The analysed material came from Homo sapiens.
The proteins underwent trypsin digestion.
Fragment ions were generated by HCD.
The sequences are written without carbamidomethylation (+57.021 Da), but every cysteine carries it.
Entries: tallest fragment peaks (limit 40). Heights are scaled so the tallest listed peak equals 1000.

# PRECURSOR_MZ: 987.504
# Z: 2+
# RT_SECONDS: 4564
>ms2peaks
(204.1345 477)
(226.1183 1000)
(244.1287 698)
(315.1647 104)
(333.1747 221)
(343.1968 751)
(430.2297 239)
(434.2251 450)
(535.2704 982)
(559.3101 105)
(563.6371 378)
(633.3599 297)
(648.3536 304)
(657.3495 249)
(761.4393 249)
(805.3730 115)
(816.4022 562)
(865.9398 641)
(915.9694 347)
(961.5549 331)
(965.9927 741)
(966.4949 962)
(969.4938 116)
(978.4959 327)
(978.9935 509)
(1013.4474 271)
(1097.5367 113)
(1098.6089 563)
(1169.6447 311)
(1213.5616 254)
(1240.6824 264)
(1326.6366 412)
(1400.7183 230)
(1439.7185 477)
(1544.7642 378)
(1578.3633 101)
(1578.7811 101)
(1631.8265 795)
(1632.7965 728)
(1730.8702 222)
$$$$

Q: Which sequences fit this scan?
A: [Carbamyl]-TVVSGSCAAHSLLITTEGK
ID confidence: very strong, 99%
Also possible: none close

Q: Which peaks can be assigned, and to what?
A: y2 204.1345, b2-H2O 226.1183, b2 244.1287, y3-H2O 315.1647, y3 333.1747, b3 343.1968, b4 430.2297, y4 434.2251, y5 535.2704, y6 648.3536, y7 761.4393, y16++ 816.4022, y17++ 865.9398, y9 961.5549, precursor-H2O++ 978.4959, precursor-NH3++ 978.9935, b10 1013.4474, y10 1098.6089, y11 1169.6447, b12 1213.5616, y12 1240.6824, b13 1326.6366, y13 1400.7183, b14 1439.7185, y15 1544.7642, y16 1631.8265, y17 1730.8702

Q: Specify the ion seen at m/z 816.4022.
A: m/z 816.4022 is due to y16++, that is, the last 16 residues (SGSCAAHSLLITTEGK), charge 2+.

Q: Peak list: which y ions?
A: y2, y3, y4, y5, y6, y7, y9, y10, y11, y12, y13, y15, y16 and y17.

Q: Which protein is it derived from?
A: Protein RCC2 (RCC2, Q9P258), residues 152 to 170.